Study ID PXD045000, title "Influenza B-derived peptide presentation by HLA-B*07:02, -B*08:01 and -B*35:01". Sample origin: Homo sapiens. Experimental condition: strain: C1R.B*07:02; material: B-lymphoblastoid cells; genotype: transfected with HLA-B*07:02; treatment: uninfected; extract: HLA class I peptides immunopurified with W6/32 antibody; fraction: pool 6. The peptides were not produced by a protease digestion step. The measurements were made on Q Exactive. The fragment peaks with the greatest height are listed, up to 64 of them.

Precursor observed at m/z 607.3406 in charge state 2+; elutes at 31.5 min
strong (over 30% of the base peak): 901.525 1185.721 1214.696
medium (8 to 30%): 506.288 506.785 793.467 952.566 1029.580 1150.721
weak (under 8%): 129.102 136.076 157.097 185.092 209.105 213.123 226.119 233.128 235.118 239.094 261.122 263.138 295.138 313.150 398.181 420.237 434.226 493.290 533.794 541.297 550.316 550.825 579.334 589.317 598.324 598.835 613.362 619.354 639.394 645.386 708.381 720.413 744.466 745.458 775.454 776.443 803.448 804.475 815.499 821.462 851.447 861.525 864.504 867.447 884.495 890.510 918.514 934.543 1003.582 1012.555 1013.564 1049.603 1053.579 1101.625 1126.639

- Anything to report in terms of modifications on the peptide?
  No, none.

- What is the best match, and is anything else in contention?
  SPQPGKLRSPF, confident

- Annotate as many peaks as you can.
  157.097: a2, 185.092: b2, 226.119: int(PQ), 263.138: y2, 295.138: b3-H2O, 313.150: b3, 506.288: y9-H2O++, 506.785: y9-NH3++, 619.354: y5, 639.394: int(PGKLRS), 804.475: y7, 864.504: b8, 884.495: y8-NH3, 901.525: y8, 1012.555: y9-NH3, 1029.580: y9, 1126.639: y10
Probable second peptide in the scan: YPHAVGKNTLL [z=2] - 261.122: b2, 398.181: b3, 815.499: y8, 867.447: b8, 1049.603: y10